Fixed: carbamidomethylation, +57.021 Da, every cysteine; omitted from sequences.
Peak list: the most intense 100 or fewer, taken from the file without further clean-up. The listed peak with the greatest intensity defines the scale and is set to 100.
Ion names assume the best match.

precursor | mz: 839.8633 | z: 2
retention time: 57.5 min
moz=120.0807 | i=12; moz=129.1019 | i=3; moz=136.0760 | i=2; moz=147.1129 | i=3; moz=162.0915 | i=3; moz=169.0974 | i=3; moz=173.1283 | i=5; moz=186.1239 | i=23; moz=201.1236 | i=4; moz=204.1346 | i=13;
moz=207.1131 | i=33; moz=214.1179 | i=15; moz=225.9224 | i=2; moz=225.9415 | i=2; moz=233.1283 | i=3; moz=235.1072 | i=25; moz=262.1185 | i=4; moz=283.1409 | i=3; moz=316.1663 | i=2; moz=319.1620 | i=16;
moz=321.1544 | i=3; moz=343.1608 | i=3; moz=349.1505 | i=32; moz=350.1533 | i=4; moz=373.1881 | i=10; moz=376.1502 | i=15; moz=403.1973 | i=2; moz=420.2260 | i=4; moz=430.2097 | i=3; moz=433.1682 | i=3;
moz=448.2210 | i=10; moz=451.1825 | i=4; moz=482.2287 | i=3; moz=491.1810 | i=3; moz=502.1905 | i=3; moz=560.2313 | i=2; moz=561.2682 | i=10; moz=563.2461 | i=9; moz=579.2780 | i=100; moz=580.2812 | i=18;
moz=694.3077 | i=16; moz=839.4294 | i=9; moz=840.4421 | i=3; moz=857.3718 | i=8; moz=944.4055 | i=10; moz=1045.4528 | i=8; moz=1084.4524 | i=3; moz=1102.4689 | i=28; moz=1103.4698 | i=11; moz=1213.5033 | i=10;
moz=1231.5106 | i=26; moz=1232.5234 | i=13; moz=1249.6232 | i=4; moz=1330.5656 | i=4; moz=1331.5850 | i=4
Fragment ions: [(147.1129, "y1 +K"), (204.1346, "y2 +G"), (319.1620, "y3 +D"), (482.2287, "y4 +Y"), (579.2780, "y5 +P"), (694.3077, "y6 +D"), (857.3718, "y7 +Y"), (944.4055, "y8 +S"), (1045.4528, "y9 +T"), (1102.4689, "y10 +G"), (1231.5106, "y11 +E"), (1330.5656, "y12 +V"), (235.1072, "b2 +SF"), (349.1505, "b3 +N"), (448.2210, "b4 +V"), (129.1019, "y1-H2O"), (186.1239, "y2-H2O"), (561.2682, "y5-H2O"), (1084.4524, "y10-H2O"), (1213.5033, "y11-H2O"), (430.2097, "b4-H2O"), (560.2313, "b5-NH3"), (207.1131, "a2"), (321.1544, "a3"), (420.2260, "a4"), (214.1179, "int(NV)"), (262.1185, "int(FN)"), (343.1608, "int(NVE)"), (376.1502, "int(YDP)"), (491.1810, "int(DPYD)"), (120.0807, "immonium F"), (136.0760, "immonium Y"), (350.1533, "b3 isotope"), (580.2812, "y5 isotope"), (1103.4698, "y10 isotope"), (1232.5234, "y11 isotope")]
Top candidate: SFNVEGTSYDPYDGK
Certainty: 99%
Next best: none in contention
Modified residues: none
Elemental formula: C74H103N17O28
Monoisotopic mass: 1677.7158 Da
Precursor error: -2.3 ppm
Share of listed intensity explained: 86%
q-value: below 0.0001
Source protein: P-type Ca(2+) transporter (LOC101257236, A0A3Q7J1A8)
Position in protein: 411-425
Measured neutral mass: 1677.712 Da
Residues whose order the peaks leave open: S1-F2

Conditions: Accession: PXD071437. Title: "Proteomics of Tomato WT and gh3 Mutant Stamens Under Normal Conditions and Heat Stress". Source organism: Solanum lycopersicum. Experimental condition: strain: Micro-Tom; material: stamens from 10 mm floral buds. Digestion: trypsin. Mass spectrometer: Q Exactive.